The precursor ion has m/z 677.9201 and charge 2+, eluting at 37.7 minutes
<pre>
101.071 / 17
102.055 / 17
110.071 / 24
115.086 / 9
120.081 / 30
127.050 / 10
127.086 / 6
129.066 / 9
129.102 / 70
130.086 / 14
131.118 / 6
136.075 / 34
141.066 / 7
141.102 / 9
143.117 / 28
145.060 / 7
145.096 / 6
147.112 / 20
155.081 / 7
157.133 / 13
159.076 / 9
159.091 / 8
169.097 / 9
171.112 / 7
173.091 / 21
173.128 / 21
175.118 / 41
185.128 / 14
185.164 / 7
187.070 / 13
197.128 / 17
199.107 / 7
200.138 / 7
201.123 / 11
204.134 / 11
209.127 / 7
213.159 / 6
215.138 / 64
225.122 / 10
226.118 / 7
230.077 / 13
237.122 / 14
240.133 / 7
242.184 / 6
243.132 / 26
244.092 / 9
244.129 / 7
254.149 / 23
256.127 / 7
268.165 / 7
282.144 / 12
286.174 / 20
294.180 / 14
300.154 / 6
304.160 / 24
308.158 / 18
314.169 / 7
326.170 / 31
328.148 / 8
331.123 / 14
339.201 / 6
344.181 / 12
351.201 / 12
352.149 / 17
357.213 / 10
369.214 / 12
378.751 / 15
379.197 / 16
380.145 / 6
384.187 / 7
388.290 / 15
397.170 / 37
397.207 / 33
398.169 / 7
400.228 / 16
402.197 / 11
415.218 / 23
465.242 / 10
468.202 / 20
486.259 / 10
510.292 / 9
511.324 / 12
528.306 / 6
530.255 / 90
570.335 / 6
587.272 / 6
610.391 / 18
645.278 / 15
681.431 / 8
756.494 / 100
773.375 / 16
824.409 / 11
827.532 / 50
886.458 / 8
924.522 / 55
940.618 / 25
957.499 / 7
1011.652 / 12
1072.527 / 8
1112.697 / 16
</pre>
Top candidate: EITALAPASIK[Methyl]VK (confidence 80%)
What each peak is: {"102.055": "a1", "129.102": "y1-H2O", "130.086": "y1-NH3", "147.112": "y1", "215.138": "a2", "225.122": "b2-H2O", "240.133": "int. APA", "243.132": "b2", "256.127": "int. PAS", "268.165": "int. ITA-H2O", "286.174": "int. ITA", "326.170": "b3-H2O", "344.181": "b3", "357.213": "int. TALA", "369.214": "int. PASI", "378.751": "y7++", "388.290": "y3", "397.207": "b4-H2O", "415.218": "b4", "510.292": "b5-H2O", "511.324": "int. PASIK[Methyl]", "528.306": "b5", "610.391": "int. PASIK[Methyl]V", "756.494": "y7", "827.532": "y8", "940.618": "y9", "1011.652": "y10", "1112.697": "y11"}

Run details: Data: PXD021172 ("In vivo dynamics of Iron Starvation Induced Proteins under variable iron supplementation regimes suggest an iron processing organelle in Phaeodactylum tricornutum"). Derived from Phaeodactylum tricornutum. Recorded for this sample: material: cells. Digestion enzyme: trypsin. Tandem mass spectra were obtained on Q Exactive Plus.